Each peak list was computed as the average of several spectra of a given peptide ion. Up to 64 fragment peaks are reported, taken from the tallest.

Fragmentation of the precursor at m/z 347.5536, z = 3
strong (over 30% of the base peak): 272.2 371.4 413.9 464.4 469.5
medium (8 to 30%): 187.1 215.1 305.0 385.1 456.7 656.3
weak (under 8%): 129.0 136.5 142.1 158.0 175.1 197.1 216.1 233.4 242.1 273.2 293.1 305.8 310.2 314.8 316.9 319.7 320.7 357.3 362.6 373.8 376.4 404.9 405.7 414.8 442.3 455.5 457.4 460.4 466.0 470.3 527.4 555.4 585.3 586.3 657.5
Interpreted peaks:
175.1: y(1) +R
272.2: y(2) +P
357.3: y(6)^2
413.9: y(7)^2 +I
464.4: y(8)^2 +T
215.1: b(2) +IT
656.3: b(6)
187.1: a(2)
385.1: y(3) or b(7)^2
Call: ITIKEAIPR (confidence 99%)
Calculated monoisotopic mass: 1039.6390 Da; Explained intensity: 62%; Bonds covered: 6 of 8; Protein: Large ribosomal subunit protein uL14 (rplN, P0ADY3); Residues: 41-49; Species: Escherichia coli; Order not fixed by the main ion series: K4-A6

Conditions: The sample was taken from Escherichia coli. The experiment used CID for fragmentation. Fragments were measured at unit resolution, so match them within 0.5 m/z.